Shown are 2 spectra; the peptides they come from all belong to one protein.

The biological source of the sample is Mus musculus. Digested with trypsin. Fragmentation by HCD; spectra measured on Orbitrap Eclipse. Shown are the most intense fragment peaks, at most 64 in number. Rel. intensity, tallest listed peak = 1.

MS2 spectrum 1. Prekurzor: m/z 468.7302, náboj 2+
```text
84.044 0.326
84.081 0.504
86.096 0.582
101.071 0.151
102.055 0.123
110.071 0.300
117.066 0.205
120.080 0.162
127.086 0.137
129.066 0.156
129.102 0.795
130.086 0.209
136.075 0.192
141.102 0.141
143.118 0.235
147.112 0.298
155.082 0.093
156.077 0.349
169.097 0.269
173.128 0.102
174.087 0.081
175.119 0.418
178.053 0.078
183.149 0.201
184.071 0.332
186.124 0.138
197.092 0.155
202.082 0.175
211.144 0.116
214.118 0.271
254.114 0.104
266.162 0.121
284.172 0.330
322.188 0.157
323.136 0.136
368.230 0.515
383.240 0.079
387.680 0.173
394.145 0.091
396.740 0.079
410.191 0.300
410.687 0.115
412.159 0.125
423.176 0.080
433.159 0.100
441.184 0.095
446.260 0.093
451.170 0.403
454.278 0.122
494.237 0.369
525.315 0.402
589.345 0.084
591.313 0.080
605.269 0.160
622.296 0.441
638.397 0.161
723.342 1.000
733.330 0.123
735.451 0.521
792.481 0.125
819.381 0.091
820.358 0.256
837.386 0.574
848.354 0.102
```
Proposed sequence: VNTQD(+57.02)FR, 90%
Annotated peaks:
84.04,imm. Q-NH3
101.07,imm. Q
120.08,imm. F
175.12,y1
186.12,a2
197.09,b2-NH3
214.12,b2
322.19,y2
410.19,y6-H2O(2+)
410.69,y6-NH3(2+)
494.24,y3
605.27,y4-NH3
622.30,y4
723.34,y5
819.38,y6-H2O
820.36,y6-NH3
837.39,y6

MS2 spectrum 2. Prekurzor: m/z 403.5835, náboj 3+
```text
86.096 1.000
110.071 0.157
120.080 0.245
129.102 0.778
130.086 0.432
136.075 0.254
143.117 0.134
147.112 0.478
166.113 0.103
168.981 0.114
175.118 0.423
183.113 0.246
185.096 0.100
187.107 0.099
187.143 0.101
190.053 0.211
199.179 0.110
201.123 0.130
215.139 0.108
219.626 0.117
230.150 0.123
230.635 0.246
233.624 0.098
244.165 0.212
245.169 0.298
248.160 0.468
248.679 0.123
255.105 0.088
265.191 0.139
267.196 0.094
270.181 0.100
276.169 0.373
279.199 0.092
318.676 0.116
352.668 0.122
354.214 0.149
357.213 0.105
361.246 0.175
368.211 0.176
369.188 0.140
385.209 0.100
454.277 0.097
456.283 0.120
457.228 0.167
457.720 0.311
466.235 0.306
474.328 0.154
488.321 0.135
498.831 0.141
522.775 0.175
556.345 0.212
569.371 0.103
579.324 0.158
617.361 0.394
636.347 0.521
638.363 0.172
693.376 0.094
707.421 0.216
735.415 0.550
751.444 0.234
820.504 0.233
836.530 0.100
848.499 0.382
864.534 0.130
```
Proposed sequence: PDRPIGVLLTK, 99%
Annotated peaks:
86.10,imm. L/I
129.10,y1-H2O
130.09,y1-NH3
147.11,y1
185.10,b3(2+)
187.14,internal-LT-CO
215.14,internal-LT
230.15,y2-H2O
233.62,b4(2+)
248.16,y2
270.18,internal-IGV
318.68,b6(2+)
361.25,y3
368.21,b7(2+)
369.19,b3
466.24,b4
474.33,y4
498.83,y9(2+)
556.35,y10(2+)
579.32,b5
636.35,b6
707.42,a7
735.42,b7
820.50,a8
848.50,b8

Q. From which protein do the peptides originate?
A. Tight junction protein 2 (Tjp2, Q9Z0U1).

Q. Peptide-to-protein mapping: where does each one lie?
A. PDRPIGVLLTK (282-292), VNTQDFR (538-544).

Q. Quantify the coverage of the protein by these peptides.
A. Covered residues: 18/1167 (2%).